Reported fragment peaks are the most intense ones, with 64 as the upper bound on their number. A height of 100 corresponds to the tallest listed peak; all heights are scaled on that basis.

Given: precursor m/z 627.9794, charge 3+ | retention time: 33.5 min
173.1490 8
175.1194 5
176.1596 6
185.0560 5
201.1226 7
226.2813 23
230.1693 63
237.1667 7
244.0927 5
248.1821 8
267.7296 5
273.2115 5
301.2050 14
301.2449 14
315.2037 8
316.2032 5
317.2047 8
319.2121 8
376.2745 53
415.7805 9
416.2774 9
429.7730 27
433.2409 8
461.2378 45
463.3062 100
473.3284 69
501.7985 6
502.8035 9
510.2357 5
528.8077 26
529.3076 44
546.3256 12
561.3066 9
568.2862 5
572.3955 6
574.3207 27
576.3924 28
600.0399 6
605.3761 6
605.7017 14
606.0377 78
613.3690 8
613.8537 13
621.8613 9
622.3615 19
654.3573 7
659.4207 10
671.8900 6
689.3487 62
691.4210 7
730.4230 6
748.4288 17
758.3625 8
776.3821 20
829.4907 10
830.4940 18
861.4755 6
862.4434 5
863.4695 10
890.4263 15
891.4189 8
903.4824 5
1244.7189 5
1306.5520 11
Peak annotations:
y1: 376.2745
y2: 463.3062
y3: 576.3924
y4: 691.4210
y5: 748.4288
y6: 863.4695
b1: 301.2050
b2: 461.2378
b3: 574.3207
b4: 689.3487
b5: 776.3821
b6: 890.4263
b10: 1306.5520
y5-H2O: 730.4230
b5-H2O: 758.3625
a1: 273.2115
a2: 433.2409
a3: 546.3256
internal LS: 201.1226
internal NE: 244.0927
intact tag: 230.1693
Ranking: {"(tmt)-AC(cam)IDSNEDGDLSK(tmt)": "almost certain, 99%"}
PTMs: a TMT 6/10/11-plex tag on the N-terminus, carbamidomethylation on C2 and a TMT 6/10/11-plex tag on K13 | Calculated mass: 1880.9192 Da | Precursor mass error: -1.5 ppm | Share of listed intensity explained: 48% | From protein: Tripeptidyl-peptidase 2 (TPP2, P29144) | Position in protein: 208-220 | Precursor neutral mass: 1880.916 Da

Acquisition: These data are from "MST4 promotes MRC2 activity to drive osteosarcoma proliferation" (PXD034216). The sample comes from Homo sapiens. Recorded for this sample: strain: SaOS-2; material: osteosarcoma cells; tmt mix: MST4 overexpression and empty vector control, three replicates each. The protease used was trypsin. The peptide ions were fragmented by HCD; the mass spectrometer was Orbitrap Fusion.